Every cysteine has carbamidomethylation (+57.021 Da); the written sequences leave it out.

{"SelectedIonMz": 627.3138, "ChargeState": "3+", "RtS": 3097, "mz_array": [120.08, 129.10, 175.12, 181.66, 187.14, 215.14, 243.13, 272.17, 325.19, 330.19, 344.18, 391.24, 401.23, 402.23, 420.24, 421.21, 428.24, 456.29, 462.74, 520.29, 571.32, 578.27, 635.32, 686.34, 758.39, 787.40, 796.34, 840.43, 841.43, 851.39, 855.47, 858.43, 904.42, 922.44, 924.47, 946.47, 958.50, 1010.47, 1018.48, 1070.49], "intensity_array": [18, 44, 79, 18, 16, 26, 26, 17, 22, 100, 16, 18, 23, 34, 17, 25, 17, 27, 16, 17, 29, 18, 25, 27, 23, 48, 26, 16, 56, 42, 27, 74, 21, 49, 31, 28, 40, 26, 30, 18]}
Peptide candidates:
#1 KPLASCTTVATDDM(ox)VVR, probability 90%
Mods: oxidation on M14
Molecular formula: C77H134N22O28S2
Theoretical neutral mass: 1878.9179 Da
Precursor error: +0.9 ppm
Share of listed intensity explained: 47%
Bond coverage: 6 of 16
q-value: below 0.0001
Taxon: Mycobacterium tuberculosis
Measured neutral mass: 1878.920 Da
Order taken from the database: K1-T7, T8-V9, T11-D12, M14-V16
Peak annotations: 175.12 -> y1 +R, 520.29 -> y4 +M(ox)VV, 635.32 -> y5 +D, 851.39 -> y7 +TD, 922.44 -> y8 +A, 758.39 -> b7, 958.50 -> b9 +TV, 456.29 -> y4-64, 571.32 -> y5-64, 686.34 -> y6-64, 787.40 -> y7-64, 858.43 -> y8-64, 904.42 -> y8-18, 841.43 -> b8-18, 421.21 -> b8-18^2

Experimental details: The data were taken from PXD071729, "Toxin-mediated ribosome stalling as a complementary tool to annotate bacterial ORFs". Biological source: Mycobacterium tuberculosis H37Rv. Protein cleavage by trypsin. For these measurements the instrument was Orbitrap Eclipse.